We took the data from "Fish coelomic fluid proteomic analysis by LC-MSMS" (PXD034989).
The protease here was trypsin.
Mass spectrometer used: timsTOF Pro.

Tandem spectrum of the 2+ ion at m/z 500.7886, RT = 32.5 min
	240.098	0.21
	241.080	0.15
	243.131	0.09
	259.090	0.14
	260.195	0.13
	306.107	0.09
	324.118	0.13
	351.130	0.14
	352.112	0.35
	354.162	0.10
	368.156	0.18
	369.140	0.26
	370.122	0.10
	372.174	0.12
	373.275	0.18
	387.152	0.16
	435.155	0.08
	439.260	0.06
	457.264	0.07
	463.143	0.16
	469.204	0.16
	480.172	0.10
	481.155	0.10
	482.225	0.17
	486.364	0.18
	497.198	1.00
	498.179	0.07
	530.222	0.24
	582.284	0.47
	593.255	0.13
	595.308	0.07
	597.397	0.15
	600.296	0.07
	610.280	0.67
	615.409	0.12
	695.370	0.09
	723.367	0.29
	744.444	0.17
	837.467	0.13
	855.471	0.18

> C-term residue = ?
Lysine (K)

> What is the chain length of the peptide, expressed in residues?
A total of 8 residues.

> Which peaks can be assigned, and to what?
b2-NH3	240.098
int EE-H2O	241.080
int EL	243.131
int EE	259.090
y2	260.195
int EEL-H2O	354.162
b3-H2O	368.156
b3-NH3	369.140
int EEL	372.174
y3	373.275
int QEE	387.152
y4	486.364
b4-H2O	497.198
b4-NH3	498.179
y5-H2O	597.397
b5-H2O	610.280
y5	615.409
b6-H2O	723.367
y6	744.444
y7-NH3	855.471

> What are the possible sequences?
QQEELLLK
Match confidence: very strong
Could also be: none in contention

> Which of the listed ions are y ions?
y2, y3, y4, y5 and y6.

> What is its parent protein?
C3/C5 convertase (cfb, A0A8C7RYX2, Oncorhynchus mykiss), residues 612 to 619 (not unique: other genes encoding it, 5).

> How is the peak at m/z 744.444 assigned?
Identity of m/z 744.444: y6 - the last 6 residues (EELLLK), charge 1+.